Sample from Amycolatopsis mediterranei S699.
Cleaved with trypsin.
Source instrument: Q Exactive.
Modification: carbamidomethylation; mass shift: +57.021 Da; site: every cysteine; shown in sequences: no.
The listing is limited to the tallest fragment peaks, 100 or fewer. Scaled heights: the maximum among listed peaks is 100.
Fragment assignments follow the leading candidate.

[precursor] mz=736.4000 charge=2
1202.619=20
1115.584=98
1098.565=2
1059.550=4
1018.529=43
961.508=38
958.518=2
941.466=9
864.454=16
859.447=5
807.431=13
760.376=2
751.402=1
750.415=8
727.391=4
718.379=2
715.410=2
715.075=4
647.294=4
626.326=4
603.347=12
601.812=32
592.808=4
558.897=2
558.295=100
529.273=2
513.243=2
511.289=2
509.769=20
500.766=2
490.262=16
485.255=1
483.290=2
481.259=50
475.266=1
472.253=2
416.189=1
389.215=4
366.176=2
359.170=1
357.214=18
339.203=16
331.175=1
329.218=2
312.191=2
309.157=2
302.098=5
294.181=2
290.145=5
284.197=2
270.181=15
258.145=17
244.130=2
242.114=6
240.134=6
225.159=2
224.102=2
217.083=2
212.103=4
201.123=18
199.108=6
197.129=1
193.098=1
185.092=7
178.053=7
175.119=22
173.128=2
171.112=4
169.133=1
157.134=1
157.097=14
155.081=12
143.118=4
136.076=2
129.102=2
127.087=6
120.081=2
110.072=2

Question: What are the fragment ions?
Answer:
175.12: y1 +R
290.15: y2 +D
389.22: y3 +V
490.26: y4 +T
603.35: y5 +I
750.42: y6 +F
807.43: y7 +G
864.45: y8 +G
961.51: y9 +P
481.26: y9^2
1018.53: y10 +G
509.77: y10^2
1115.58: y11 +P
558.30: y11^2
1202.62: y12 +S
601.81: y12^2
157.10: b2 +VG
270.18: b3 +I
357.21: b4 +S
511.29: b6 +PG
472.25: y4-18
500.77: y10-18^2
1098.57: y11-17
592.81: y12-18^2
339.20: b4-18
129.10: a2
329.22: a4
483.29: a6
727.39: parent-18^2
127.09: internal-PG-28
143.12: internal-GI-28
155.08: internal-PG
171.11: internal-GI
173.13: internal-IS-28
185.09: internal-SP
201.12: internal-IS
212.10: internal-GPG
224.10: internal-SPG-18
240.13: internal-GIS-18
242.11: internal-SPG
258.15: internal-GIS
309.16: internal-PGPG
359.17: internal-PGGF
366.18: internal-PGPGG
513.24: internal-PGPGGF
120.08: Imm-F

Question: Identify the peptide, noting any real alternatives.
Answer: VGISPGPGGFITVDR (almost certain)

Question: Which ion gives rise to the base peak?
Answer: The peak at m/z 558.295 is assigned to y11^2, which represents the last 11 residues (PGPGGFITVDR), charge 2+.